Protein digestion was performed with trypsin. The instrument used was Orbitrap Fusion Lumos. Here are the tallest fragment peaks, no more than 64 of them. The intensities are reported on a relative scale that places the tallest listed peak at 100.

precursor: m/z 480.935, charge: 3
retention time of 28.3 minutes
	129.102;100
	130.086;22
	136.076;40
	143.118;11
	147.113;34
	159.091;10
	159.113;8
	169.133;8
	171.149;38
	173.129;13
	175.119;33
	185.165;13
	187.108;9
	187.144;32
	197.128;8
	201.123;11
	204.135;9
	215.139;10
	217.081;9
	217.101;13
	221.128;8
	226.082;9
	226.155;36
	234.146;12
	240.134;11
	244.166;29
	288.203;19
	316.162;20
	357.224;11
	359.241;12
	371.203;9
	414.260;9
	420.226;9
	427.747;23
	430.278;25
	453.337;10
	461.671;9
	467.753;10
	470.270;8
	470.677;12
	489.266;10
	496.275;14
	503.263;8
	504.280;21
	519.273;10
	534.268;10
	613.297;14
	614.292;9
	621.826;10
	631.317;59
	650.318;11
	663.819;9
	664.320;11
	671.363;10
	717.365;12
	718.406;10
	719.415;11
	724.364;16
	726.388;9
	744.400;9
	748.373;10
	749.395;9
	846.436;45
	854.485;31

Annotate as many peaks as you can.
{"y1+ +K": 147.113, "y2+ +S": 234.146, "y3+ +W": 420.226, "y5+ +TE": 650.318, "y6+ +V": 749.395, "y7+ +P": 846.436, "y11++": 621.826, "y12++ +V": 671.363, "y1-H2O+": 129.102, "y1-NH3+": 130.086, "a2+": 171.149, "Imm-W": 159.091}

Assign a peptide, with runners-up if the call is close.
VVGNPKPVTEWSK
Estimated confidence: firm, 99%